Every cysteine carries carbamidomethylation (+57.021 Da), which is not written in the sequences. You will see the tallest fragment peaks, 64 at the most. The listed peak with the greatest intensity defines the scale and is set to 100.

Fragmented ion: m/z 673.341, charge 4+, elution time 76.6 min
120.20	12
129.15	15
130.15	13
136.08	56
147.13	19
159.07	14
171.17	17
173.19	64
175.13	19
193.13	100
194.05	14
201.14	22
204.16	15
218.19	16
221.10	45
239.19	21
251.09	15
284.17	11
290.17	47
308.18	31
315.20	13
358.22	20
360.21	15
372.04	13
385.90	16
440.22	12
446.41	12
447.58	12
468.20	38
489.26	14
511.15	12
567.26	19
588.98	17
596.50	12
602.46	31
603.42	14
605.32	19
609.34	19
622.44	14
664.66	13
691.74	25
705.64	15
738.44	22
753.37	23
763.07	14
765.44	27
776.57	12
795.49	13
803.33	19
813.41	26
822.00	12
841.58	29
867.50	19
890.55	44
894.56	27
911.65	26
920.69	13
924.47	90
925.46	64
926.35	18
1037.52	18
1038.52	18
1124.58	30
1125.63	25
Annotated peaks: y1 +K 147.13 | y2 +G 204.16 | y4 +LE 446.41 | y5 +Y 609.34 | y6 +E 738.44 | b4 440.22 | b4++ 221.10 | b11++ 605.32 | b13++ +IS 705.64 | b16++ +TGG 813.41 | b17++ +G 841.58 | b19++ +AS 920.69 | y3-H2O 315.20 | b19-H2O++ 911.65 | a1 or y1-H2O 129.15 | immonium F 120.20 | immonium Y 136.08
Ranked matches:
1. RLGLPEDGFSHISTGGGASLEYLEGK | 0.90
PTMs: none; Molecular formula: C118H184N32O40; Calculated mass: 2689.3348 Da; Intensity explained: 24%; Taxon: Mycolicibacterium smegmatis; Stretches of unproven order: R1-L4, P5-H11, I12-S13, T14-G16, A18-S19, L23-E24

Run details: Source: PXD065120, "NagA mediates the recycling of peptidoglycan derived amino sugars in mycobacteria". The sample derives from Mycolicibacterium smegmatis. The sample: material: whole cells; medium: Middlebrook 7H9; time: mid-exponential phase (OD600 0.8); genotype: wild type. The enzyme used for digestion was trypsin. The instrument in this experiment was Orbitrap Fusion. Fragment m/z values are accurate only to about 0.5.